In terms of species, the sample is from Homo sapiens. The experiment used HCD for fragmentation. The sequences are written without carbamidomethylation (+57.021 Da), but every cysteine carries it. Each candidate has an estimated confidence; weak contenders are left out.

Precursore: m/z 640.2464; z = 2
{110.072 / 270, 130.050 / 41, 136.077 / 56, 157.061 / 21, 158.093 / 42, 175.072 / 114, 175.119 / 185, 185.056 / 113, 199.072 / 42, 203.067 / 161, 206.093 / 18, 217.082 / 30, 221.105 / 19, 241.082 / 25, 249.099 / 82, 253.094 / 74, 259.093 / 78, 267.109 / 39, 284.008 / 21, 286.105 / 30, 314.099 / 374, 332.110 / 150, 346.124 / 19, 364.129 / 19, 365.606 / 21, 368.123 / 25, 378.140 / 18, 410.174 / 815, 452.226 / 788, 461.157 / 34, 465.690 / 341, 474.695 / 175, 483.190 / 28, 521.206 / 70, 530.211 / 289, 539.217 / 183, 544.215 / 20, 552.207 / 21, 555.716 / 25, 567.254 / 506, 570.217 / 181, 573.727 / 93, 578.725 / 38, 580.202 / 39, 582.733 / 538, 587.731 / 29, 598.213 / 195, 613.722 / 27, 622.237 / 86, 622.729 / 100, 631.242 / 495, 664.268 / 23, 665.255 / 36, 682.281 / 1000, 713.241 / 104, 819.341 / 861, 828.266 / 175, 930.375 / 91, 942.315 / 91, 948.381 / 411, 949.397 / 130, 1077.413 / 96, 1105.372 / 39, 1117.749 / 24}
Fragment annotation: imm(H) 110.07, imm(Y) 136.08, y1-NH3+ 158.09, a2+ 175.07, y1+ 175.12, b2-H2O+ 185.06, int(SE-H2O) 199.07, b2+ 203.07, int(SE) 217.08, int(EE-H2O) 241.08, int(EH-H2O) 249.10, int(HD) 253.09, int(EE) 259.09, int(EH) 267.11, b3-H2O+ 314.10, b3+ 332.11, int(SEE) 346.12, int(HDD) 368.12, y7++ 410.17, y4+ 452.23, b4+ 461.16, y8-H2O++ 465.69, y8++ 474.70, y9-H2O++ 530.21, y9++ 539.22, y5+ 567.25, a5+ 570.22, y10-H2O++ 573.73, b5-H2O+ 580.20, y10++ 582.73, b5+ 598.21, precursor-H2O++ 631.24, y6-H2O+ 664.27, y6-NH3+ 665.26, y6+ 682.28, b6+ 713.24, y7+ 819.34, b7+ 828.27, y8-H2O+ 930.38, b9+ 942.32, y8+ 948.38, b10+ 1105.37
Leading candidate: DSEEHDDGGYR
Reliability: 99%
Also possible: none in contention
Formula: C50H70N16O24
Theoretical neutral mass: 1278.4749 Da
Precursor mass error: +2.6 ppm
Bonds covered: 9 of 10
Protein: tRNA:m(4)X modification enzyme TRM13 homolog (TRMT13, Q9NUP7)
Protein positions: 396-406